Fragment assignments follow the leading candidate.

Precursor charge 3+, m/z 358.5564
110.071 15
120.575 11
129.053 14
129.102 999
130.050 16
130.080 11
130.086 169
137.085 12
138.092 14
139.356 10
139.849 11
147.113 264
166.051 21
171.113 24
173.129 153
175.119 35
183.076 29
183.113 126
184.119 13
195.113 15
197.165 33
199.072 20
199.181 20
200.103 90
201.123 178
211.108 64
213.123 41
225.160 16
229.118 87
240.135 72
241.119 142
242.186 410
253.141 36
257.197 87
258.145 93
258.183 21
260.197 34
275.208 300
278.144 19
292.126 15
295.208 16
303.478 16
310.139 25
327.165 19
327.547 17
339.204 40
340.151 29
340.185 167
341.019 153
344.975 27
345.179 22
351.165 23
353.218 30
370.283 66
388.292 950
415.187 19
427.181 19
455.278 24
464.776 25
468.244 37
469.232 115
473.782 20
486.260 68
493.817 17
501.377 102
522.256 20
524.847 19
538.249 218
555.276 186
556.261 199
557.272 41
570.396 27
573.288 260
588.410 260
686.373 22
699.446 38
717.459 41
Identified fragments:
  147.113 y1+
  275.208 y2+
  388.292 y3+
  501.377 y4+
  588.410 y5+
  258.145 b2+
  486.260 b4+
  573.288 b5+
  686.373 b6+
  129.102 y1-H2O+
  130.086 y1-NH3+
  257.197 y2-H2O+
  258.183 y2-NH3+
  370.283 y3-H2O+
  570.396 y5-H2O+
  699.446 y6-H2O+
  464.776 y8-NH3++
  240.135 b2-H2O+
  241.119 b2-NH3+
  339.204 b3-H2O+
  340.185 b3-NH3+
  468.244 b4-H2O+
  469.232 b4-NH3+
  555.276 b5-H2O+
  556.261 b5-NH3+
  278.144 b5-H2O++
  455.278 b8-H2O++
  173.129 int. SI-CO
  183.113 int. SI-H2O
  201.123 int. SI
  211.108 int. EV-H2O
  229.118 int. EV
  242.186 int. LK
  184.119 int. SI-H2O 13C
Peptide matches:
- KEVESILKK, 99%
Error: -1.7 ppm
Intensity explained: 81%
Protein match: BCL2/adenovirus E1B 19 kDa protein-interacting protein 3 (BNIP3, Q12983)
Position in protein: 104-112
Neutral mass: 1072.647 Da
Order taken from the database: K1-E2, V3-E4

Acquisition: Organism: Homo sapiens. Digestion: trypsin. Fragmentation type: HCD.